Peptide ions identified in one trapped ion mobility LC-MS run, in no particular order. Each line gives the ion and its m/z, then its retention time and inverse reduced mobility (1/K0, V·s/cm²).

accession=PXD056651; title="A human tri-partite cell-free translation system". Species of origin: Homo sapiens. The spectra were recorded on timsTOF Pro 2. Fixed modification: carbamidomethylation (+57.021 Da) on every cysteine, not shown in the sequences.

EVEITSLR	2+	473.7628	46.3	0.802
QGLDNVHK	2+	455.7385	10.9	0.775
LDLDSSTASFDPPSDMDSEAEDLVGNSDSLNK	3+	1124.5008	94.0	1.089
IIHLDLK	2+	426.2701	41.5	0.781
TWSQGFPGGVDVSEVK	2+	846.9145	72.9	1.055
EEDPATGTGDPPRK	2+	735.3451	12.5	0.929
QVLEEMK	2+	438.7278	27.9	0.798
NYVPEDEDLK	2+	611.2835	38.3	0.889
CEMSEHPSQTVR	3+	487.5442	14.7	0.817
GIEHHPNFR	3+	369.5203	13.6	0.704
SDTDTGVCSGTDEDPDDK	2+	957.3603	20.2	1.074
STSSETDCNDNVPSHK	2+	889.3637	10.4	1.065
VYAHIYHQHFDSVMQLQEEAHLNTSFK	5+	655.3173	68.4	0.945
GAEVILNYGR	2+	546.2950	54.5	0.879
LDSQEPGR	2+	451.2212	11.0	0.742